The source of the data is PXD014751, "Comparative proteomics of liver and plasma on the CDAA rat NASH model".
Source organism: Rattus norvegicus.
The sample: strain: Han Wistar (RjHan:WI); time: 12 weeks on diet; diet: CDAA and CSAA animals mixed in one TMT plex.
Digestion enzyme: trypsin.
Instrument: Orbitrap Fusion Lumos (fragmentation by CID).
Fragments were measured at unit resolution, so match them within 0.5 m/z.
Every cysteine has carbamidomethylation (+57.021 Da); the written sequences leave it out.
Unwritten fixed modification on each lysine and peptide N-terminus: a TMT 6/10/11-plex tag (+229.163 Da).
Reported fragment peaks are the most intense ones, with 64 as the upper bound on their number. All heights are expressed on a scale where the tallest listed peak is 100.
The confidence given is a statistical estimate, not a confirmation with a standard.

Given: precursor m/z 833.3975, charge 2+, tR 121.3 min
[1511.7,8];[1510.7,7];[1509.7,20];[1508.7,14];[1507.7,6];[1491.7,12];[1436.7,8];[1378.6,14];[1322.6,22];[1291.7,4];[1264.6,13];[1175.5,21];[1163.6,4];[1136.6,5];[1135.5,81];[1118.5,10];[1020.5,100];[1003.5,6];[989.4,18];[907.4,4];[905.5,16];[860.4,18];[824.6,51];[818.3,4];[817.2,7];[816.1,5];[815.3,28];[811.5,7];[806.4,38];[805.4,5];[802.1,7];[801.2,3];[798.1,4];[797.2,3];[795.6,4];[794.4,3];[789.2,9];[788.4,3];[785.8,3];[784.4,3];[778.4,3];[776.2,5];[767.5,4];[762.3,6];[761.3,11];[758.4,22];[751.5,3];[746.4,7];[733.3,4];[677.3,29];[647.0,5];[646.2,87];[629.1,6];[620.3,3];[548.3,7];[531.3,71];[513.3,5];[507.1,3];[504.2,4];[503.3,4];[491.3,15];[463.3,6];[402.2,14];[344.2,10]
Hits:
- NFGEEVDDENLR (secure, 99%)
Mods: only the fixed ones
Mass error: -2.4 ppm
Share of listed intensity explained: 75%
Cleavages seen: 11 of 11
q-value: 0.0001
Observed mass: 1664.780 Da
Order not shown by the fragments: none
Assigned peaks: {"b1": 344.2, "y3": 402.2, "a2": 463.3, "b2": 491.3, "y4-H2O": 513.3, "y4": 531.3, "b3": 548.3, "y5": 646.2, "b4": 677.3, "y6": 761.3, "y6 M+1": 762.3, "a5": 778.4, "b5-H2O": 788.4, "b5-NH3": 789.2, "b5": 806.4, "prec-H2O(2+)": 824.6, "y7": 860.4, "b6": 905.5, "y8": 989.4, "b7-NH3": 1003.5, "b7": 1020.5, "y9": 1118.5, "b8": 1135.5, "b8 M+1": 1136.6, "y10": 1175.5, "b9": 1264.6, "y11": 1322.6, "b10": 1378.6, "b11": 1491.7}